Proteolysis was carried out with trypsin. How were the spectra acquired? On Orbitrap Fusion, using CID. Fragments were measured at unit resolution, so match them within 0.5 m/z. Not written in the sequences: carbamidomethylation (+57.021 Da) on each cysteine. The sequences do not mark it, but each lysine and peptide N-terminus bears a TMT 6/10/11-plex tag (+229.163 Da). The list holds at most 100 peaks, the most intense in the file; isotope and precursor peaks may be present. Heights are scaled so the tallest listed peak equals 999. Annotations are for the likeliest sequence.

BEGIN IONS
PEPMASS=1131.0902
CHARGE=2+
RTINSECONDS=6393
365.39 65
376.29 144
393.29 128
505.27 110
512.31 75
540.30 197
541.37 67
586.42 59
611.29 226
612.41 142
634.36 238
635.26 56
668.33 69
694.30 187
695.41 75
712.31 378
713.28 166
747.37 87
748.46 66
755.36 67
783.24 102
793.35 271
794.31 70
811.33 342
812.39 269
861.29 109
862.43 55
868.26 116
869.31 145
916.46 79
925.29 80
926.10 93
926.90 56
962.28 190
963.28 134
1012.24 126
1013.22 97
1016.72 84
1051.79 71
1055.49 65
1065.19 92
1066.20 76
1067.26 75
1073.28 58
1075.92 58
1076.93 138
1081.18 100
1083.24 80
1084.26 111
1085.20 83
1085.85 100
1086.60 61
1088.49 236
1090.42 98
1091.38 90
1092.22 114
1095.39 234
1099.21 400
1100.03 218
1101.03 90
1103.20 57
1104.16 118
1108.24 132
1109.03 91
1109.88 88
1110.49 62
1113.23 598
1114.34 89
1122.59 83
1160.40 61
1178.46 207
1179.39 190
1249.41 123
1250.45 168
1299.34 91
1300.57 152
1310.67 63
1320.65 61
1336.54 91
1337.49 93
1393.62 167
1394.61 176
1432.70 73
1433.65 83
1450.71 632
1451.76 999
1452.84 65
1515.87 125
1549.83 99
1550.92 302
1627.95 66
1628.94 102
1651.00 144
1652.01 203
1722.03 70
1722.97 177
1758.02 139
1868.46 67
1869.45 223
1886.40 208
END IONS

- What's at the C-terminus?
  It is lysine (K).

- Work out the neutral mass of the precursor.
  2260.166 Da, found by subtracting 1.00728 from the m/z and multiplying the difference by 2.

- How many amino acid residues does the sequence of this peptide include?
  17 residues long.

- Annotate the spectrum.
  376.29 → y1
393.29 → b1
505.27 → y2
512.31 → a2
540.30 → b2
541.37 → b2 iso1
611.29 → b3
634.36 → y3
635.26 → y3 iso1
694.30 → b4-H2O
695.41 → b4-H2O iso1
712.31 → b4
713.28 → b4 iso1
747.37 → y4
793.35 → b5-H2O
794.31 → b5-H2O iso1
811.33 → b5
1055.49 → a9
1178.46 → y8
1179.39 → y8 iso1
1336.54 → y10
1337.49 → y10 iso1
1393.62 → y11
1394.61 → y11 iso1
1432.70 → y12-H2O
1433.65 → y12-NH3
1450.71 → y12
1549.83 → y13
1627.95 → b14

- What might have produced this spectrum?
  {"YFATVGGSASETNIEEK": "99%"}

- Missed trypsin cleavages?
  Count: 0.

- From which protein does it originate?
  Unconventional myosin-Vb (MYO5B, Q9ULV0), residues 179 to 195.